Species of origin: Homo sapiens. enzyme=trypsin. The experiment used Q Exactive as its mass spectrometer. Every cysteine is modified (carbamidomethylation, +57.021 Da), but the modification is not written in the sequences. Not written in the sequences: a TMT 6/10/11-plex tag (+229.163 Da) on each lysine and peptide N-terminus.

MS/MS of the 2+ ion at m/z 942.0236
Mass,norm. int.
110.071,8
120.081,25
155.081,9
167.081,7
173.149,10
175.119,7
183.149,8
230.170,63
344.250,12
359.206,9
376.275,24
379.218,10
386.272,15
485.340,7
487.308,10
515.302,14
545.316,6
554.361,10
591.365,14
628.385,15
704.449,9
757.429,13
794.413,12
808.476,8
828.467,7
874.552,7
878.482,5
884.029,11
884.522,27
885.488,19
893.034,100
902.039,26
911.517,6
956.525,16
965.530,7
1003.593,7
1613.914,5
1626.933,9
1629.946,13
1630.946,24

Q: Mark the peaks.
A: 893.034 = precursor-98^2, 230.170 = intact tag, 376.275 = y1, 386.272 = b1, 591.365 = y3, 554.361 = b3-98, 487.308 = y2-17, 704.449 = y4, 874.552 = y6, 485.340 = b2, 1003.593 = y7, 911.517 = b6-98

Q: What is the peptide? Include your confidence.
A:
#1 RVS(+79.97)EVEAVLSQK | very high

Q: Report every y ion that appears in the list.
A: y1, y3, y4, y6 and y7.

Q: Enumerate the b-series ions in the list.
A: b1 and b2.

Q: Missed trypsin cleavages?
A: 1, C-terminal to R1.